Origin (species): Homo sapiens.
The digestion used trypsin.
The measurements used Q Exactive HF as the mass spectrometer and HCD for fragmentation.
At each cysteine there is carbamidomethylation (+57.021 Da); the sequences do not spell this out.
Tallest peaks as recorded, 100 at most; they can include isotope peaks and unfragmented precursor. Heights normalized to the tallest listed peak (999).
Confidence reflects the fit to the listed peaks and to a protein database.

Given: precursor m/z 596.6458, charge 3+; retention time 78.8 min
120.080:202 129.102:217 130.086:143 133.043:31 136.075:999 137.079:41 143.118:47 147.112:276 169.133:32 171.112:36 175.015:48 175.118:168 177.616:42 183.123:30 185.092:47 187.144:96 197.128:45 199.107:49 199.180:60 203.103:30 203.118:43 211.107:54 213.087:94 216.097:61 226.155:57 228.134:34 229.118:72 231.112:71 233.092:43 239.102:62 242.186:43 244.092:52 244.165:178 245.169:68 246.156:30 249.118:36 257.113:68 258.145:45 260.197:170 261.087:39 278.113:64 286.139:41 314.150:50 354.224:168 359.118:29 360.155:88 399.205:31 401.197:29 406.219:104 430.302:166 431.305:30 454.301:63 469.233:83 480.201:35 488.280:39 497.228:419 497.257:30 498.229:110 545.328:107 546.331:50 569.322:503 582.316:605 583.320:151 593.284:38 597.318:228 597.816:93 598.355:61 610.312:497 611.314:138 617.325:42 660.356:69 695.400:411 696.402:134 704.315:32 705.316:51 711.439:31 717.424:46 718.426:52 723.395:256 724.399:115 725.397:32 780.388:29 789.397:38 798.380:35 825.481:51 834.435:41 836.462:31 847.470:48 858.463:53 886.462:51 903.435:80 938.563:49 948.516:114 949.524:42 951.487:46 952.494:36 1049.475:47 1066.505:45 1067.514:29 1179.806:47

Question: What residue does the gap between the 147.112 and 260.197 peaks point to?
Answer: The interval measures 113.085 and matches leucine or isoleucine (L/I), residue mass 113.084.

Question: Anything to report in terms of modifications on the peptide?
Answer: The answer is yes: an acetaldehyde adduct on the N-terminus.

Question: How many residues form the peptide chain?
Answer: 15 residues long.

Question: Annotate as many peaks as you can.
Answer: y1 147.112, y2 260.197, y3^2 187.144, y4 430.302, b1 183.123, b4 497.228, b4^2 249.118, b5 610.312, b6 723.395, b7 886.462, y1-18 129.102, y1-17 130.086, y2-18 242.186, b4-17 480.201, b5-17 593.284, a4 469.233, a5 582.316, a6 695.400, a7 858.463, internal-NED 359.118, immonium C(cam) 133.043, immonium Y 136.075, immonium Y+i 137.079, y4+i 431.305, b4+i 498.229, a5+i 583.320, b5+i 611.314, a6+i 696.402, b6+i 724.399, b6+2i 725.397

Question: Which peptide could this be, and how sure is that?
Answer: [Delta:H(2)C(2)]-RGPCIIYNEDNGIIK
How sure: 90%

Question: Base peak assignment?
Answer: Ion immonium Y is the peak at m/z 136.075: the immonium ion of tyrosine.

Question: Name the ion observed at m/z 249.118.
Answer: It is b4^2 at m/z 249.118: the first 4 residues (RGPC), charge 2+.

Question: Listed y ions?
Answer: y1, y2, y3 and y4.